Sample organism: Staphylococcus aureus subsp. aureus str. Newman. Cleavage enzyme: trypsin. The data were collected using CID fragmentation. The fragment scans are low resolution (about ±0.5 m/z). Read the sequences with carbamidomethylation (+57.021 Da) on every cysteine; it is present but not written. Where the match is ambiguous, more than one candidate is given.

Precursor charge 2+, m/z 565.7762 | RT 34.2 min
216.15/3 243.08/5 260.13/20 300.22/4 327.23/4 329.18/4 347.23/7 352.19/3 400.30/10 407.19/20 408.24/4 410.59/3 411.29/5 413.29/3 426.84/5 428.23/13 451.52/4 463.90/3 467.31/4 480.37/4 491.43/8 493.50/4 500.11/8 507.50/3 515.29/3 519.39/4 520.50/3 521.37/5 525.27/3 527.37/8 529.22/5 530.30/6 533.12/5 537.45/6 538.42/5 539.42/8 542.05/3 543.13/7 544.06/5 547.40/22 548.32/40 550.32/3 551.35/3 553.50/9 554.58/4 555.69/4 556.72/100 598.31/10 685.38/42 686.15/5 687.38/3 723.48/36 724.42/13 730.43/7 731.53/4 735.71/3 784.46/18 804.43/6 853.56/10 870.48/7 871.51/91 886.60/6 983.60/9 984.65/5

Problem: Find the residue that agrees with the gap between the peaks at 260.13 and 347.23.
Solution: It works out to 87.10, which fits serine (S) (residue mass 87.03).

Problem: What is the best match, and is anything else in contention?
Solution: MQSVSAQVDR[Label:13C(6)15N(4)] (prob. 0.99)

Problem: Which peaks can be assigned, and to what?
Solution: y2 (300.22) | y4 (527.37) | y5 (598.31) | y6 (685.38) | y7 (784.46) | y8 (871.51) | b2 (260.13) | b3 (347.23) | y8-H2O (853.56) | b2-NH3 (243.08) | b3-H2O (329.18) | b4-H2O (428.23) | b5-H2O (515.29) | parent-H2O²⁺ (556.72)

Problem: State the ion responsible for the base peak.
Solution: At m/z 556.72: parent-H2O²⁺, corresponding to the whole peptide after loss of water.

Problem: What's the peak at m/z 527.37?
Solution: Identity of m/z 527.37: y4 - the last 4 residues (QVDR), charge 1+.

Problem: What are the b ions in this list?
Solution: b2 and b3.

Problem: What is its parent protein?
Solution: TelA-like protein SAV1406 (SAV1406, P60107), residues 130 to 139.